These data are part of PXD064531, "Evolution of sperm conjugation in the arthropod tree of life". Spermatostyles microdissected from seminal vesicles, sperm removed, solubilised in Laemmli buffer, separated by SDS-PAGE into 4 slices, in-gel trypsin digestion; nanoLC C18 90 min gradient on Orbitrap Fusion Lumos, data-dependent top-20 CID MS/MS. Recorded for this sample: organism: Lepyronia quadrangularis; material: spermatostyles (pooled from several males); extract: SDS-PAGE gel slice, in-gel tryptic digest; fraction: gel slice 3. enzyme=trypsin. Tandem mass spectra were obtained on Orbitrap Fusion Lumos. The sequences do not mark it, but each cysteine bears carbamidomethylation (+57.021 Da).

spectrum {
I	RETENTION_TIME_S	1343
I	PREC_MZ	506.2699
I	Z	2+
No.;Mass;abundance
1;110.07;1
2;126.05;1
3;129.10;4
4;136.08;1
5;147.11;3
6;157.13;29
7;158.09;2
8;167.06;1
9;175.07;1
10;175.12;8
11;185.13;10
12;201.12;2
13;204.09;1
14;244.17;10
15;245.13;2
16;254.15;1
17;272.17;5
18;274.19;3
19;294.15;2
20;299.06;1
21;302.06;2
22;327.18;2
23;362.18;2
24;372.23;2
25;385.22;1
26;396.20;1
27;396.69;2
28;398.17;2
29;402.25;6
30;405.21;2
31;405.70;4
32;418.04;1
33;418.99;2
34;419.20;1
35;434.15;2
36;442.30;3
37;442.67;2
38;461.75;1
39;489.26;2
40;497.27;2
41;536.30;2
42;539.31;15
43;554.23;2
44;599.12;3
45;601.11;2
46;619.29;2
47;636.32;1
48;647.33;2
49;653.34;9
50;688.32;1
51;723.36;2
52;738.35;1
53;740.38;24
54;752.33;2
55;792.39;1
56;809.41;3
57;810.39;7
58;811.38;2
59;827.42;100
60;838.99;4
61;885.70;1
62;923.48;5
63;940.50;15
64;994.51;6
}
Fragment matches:
ion	m/z
Imm-H	110.07
a2	157.13
y1-17	158.09
internal SS	175.07
y1	175.12
b2	185.13
internal LS	201.12
a3	244.17
b3-18	254.15
y2	274.19
y5^2+	327.18
y6-17^2+	362.18
y3-17	385.22
y3	402.25
y7-18^2+	405.21
y7-17^2+	405.70
y8-18^2+	461.75
prec-18^2+	497.27
y4	539.31
y5-17	636.32
y5	653.34
b7	738.35
y6	740.38
y7-18	809.41
y7-17	810.39
y7	827.42
y8	940.50
Sequence: ALSSNHQVR (prob. 99%)
Calculated monoisotopic mass: 1010.5257 Da
Precursor mass error: -0.5 ppm
Bond coverage: 8 of 8
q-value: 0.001
Source protein: Uncharacterized protein (g.9008, A0A1B6FYC6)
Observed mass: 1010.525 Da